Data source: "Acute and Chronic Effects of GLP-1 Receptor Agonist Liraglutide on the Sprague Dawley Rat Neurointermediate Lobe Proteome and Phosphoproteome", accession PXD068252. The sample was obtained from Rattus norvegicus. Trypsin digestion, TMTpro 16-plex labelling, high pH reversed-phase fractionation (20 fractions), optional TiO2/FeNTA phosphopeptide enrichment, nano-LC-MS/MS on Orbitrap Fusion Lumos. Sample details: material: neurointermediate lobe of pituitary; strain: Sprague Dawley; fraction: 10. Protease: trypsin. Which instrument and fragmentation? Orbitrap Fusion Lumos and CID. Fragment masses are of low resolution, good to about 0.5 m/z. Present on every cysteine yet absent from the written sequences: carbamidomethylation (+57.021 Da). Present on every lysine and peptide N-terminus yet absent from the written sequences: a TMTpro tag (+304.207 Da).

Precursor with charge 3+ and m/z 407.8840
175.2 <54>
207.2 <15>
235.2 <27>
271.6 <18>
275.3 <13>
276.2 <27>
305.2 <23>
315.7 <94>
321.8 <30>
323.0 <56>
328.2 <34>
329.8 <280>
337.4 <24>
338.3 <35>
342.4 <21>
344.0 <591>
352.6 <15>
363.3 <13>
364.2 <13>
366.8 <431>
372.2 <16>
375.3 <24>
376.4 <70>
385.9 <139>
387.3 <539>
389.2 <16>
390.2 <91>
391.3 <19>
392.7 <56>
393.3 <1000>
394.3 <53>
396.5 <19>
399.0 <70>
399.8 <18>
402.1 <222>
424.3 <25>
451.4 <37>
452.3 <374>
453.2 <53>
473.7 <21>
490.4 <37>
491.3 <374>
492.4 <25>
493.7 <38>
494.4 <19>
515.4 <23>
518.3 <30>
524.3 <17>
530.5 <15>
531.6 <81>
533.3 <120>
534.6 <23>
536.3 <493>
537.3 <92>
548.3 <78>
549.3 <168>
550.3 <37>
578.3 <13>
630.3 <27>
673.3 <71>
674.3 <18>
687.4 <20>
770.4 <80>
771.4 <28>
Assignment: FPHEMTR
Est. probability: 95%
Elemental formula: C48[13C]7H85N13[15N]2O14S; Explained intensity: 40%; Bond coverage: 5 of 6; Protein match: SKI3 subunit of superkiller complex (Skic3, D3ZL50); Position in protein: 215-221; Taxon: Rattus norvegicus; Measured neutral mass: 1220.630 Da
Labelled peaks:
175.2 <54> y1
207.2 <15> ?
235.2 <27> ?
271.6 <18> ?
275.3 <13> ?
276.2 <27> y2
305.2 <23> ?
315.7 <94> ?
321.8 <30> ?
323.0 <56> ?
328.2 <34> ?
329.8 <280> ?
337.4 <24> y5(2+)
338.3 <35> ?
342.4 <21> ?
344.0 <591> b3(2+)
352.6 <15> ?
363.3 <13> ?
364.2 <13> ?
366.8 <431> ?
372.2 <16> ?
375.3 <24> ?
376.4 <70> ?
385.9 <139> y6(2+)
387.3 <539> ?
389.2 <16> ?
390.2 <91> y3-17
391.3 <19> y3-17 isotope
392.7 <56> ?
393.3 <1000> ?
394.3 <53> ?
396.5 <19> ?
399.0 <70> ?
399.8 <18> ?
402.1 <222> prec-18(3+)
424.3 <25> a1
451.4 <37> ?
452.3 <374> b1
453.2 <53> b1 isotope
473.7 <21> b5(2+)
490.4 <37> ?
491.3 <374> ?
492.4 <25> ?
493.7 <38> ?
494.4 <19> ?
515.4 <23> ?
518.3 <30> ?
524.3 <17> ?
530.5 <15> ?
531.6 <81> ?
533.3 <120> ?
534.6 <23> ?
536.3 <493> y4
537.3 <92> y4 isotope
548.3 <78> ?
549.3 <168> b2
550.3 <37> b2 isotope
578.3 <13> ?
630.3 <27> ?
673.3 <71> y5
674.3 <18> y5 isotope
687.4 <20> ?
770.4 <80> y6
771.4 <28> y6 isotope